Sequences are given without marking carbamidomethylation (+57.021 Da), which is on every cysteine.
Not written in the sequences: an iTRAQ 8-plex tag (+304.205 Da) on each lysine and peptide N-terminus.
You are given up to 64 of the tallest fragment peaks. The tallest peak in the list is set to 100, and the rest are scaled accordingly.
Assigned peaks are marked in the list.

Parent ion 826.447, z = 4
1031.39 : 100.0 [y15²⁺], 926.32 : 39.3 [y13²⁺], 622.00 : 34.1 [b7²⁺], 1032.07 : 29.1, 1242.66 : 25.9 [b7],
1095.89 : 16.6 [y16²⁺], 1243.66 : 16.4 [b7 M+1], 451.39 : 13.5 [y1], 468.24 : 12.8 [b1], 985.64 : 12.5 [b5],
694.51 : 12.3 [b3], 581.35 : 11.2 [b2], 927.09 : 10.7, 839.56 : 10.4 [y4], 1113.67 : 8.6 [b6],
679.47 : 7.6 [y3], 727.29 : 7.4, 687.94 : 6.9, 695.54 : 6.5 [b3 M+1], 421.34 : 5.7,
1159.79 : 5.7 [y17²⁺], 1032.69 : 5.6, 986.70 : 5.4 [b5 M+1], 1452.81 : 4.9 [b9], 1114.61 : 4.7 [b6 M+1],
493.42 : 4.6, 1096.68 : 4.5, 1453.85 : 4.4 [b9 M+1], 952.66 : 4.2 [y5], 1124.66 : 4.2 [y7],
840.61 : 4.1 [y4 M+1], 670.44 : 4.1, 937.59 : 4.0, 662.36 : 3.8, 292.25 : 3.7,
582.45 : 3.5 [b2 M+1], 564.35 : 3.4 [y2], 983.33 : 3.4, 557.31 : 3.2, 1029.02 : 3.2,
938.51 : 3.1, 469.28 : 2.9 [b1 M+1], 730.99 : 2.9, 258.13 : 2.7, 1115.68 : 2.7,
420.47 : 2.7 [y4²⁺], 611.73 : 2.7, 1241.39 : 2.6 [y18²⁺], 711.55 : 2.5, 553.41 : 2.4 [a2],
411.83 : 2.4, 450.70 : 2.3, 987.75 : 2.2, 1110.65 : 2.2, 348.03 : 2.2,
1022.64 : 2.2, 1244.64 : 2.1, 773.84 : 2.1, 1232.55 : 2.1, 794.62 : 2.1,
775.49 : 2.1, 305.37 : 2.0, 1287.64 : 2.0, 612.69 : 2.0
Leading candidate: YLLQYQEPIPCEQLVTALCDIK [99%]
Formula: C135[13C]14H240N34[15N]2O43S2 | Monoisotopic mass: 3301.7552 Da | Explained intensity: 72% | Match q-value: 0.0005 | Protein: Proteasome subunit alpha type-4 (Psma4, P21670) | Residues the ladder does not order: P8-I9, P10-V15, T16-A17

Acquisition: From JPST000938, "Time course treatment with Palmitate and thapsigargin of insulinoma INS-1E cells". organism=Rattus rattus. Conditions of this sample: material: INS-1E insulinoma cells; strain: INS-1E. Proteolysis: trypsin. The measurements used LTQ Orbitrap Velos as the mass spectrometer and CID for fragmentation. Expect fragment mass errors of up to 0.5 m/z.